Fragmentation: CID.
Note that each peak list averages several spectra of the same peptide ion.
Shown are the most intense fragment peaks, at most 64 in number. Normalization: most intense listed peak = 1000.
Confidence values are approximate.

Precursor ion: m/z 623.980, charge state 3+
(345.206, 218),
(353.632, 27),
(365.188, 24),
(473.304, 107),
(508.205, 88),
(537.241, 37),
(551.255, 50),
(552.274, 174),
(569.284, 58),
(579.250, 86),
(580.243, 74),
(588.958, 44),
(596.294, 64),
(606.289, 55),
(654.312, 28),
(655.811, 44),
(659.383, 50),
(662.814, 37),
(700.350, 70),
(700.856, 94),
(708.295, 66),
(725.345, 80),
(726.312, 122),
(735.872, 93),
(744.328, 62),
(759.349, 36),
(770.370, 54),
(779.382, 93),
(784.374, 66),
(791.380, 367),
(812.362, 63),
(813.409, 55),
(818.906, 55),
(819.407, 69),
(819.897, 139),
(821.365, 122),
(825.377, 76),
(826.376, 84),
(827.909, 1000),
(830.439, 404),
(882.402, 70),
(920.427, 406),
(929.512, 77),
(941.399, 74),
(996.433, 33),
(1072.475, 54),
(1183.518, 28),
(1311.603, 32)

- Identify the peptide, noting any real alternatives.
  {"SQPSAHDAFVGNWKPTK": "high"}

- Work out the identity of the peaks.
  y15++ (827.909); y7 (830.439); y3 (345.206); y15+++ (552.274); y4 (473.304); y12++ 13C (700.856); y14++ (779.382); y13++ (735.872); int(PSAHD) (508.205); int(PSAHDA) (579.250); y8 (929.512); b9 (941.399); y12++ (700.350); y15-NH3++ (819.407); y15-H2O++ (818.906); y7-NH3 (813.409); y14-H2O++ (770.370); y5 (659.383); b7-NH3++ (353.632)